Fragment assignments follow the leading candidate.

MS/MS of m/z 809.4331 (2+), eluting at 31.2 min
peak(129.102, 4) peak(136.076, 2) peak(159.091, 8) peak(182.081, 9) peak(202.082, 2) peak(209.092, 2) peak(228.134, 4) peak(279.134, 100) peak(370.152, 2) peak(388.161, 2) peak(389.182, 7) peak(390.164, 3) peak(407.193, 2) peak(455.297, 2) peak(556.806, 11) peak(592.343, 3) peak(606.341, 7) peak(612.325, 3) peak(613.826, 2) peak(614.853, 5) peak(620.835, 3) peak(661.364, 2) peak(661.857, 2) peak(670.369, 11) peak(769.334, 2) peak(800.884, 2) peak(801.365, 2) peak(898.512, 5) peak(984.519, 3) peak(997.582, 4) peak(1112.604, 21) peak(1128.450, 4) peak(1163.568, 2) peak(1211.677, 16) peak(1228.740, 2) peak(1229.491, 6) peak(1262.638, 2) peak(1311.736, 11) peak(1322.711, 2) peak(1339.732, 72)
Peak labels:
y1 +Y 182.081
y2 +P 279.134
y3 +Q 407.193
y10 1163.568
y11 +V 1262.638
b2 +IN 228.134
b4 +KV 455.297
b8 898.512
b9 +V 997.582
b10 +D 1112.604
b10^2 556.806
b11 +V 1211.677
b11^2 606.341
b12 +Q 1339.732
b12^2 670.369
y3-18 389.182
y3-17 390.164
b12-17 1322.711
b12-18^2 661.364
b12-17^2 661.857
a12 1311.736
imm(Y) 136.076
Interpretation: INKVTRADVDVQPY
Conf.: very strong
Mods: none
Formula: C71H116N20O23
Calculated monoisotopic mass: 1616.8522 Da
Backbone bonds with an ion: 9 of 13
From protein: GTP-binding protein 4 (GTPBP4, Q9BZE4)
Position in protein: 185-198
Order not fixed by the main ion series: I1-N2, T5-D8

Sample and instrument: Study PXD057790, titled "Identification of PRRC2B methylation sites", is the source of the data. In terms of species, the sample is from Homo sapiens. The sample: strain: HEK 293T; extract: chymotrypsin digest. Proteins were subjected to digestion with chymotrypsin. Precursors were fragmented using HCD; instrument: Q Exactive.